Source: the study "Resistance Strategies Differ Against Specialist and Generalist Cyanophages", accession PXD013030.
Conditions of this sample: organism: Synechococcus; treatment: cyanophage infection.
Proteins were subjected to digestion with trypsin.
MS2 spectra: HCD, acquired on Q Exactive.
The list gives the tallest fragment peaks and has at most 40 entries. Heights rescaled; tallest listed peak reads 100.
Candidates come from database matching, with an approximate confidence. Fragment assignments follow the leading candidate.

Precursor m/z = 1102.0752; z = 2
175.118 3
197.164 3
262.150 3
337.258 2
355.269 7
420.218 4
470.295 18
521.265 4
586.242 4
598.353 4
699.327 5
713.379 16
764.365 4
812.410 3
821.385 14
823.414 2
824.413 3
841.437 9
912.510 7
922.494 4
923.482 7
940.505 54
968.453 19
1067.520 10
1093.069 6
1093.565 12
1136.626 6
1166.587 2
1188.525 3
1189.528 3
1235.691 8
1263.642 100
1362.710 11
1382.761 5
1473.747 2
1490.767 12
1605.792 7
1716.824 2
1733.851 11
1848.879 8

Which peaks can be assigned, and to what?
{"y(1)+ +R": 175.118, "y(2)+ +S": 262.150, "y(4)+ +SA": 420.218, "y(5)+ +T": 521.265, "y(7)+ +GW": 764.365, "y(8)+ +G": 821.385, "y(9)+ +F": 968.453, "y(10)+ +V": 1067.520, "y(11)+ +V": 1166.587, "y(12)+ +P": 1263.642, "y(13)+ +V": 1362.710, "y(14)+ +Q": 1490.767, "y(15)+ +D": 1605.792, "y(16)+ +Q": 1733.851, "y(17)+ +D": 1848.879, "b(3)+ +KLI": 355.269, "b(4)+ +D": 470.295, "b(5)+ +Q": 598.353, "b(6)+ +D": 713.379, "b(7)+ +Q": 841.437, "b(8)+ +V": 940.505, "b(10)+ +PV": 1136.626, "b(11)+ +V": 1235.691, "b(12)+ +F": 1382.761, "y(14)-NH3+": 1473.747, "y(16)-NH3+": 1716.824, "b(3)-H2O+": 337.258, "b(7)-NH3+": 824.413, "b(8)-H2O+": 922.494, "b(8)-NH3+": 923.482, "a(8)+": 912.510, "precursor-H2O++": 1093.069, "precursor-NH3++": 1093.565}

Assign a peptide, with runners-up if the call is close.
{"KLIDQDQVPVVFGGWTSASR": 0.99}

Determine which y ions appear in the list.
y1, y2, y4, y5, y7, y8, y9, y10, y11, y12, y13, y14, y15, y16 and y17.

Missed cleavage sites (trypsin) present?
Missed cleavage count: 1; located after K1.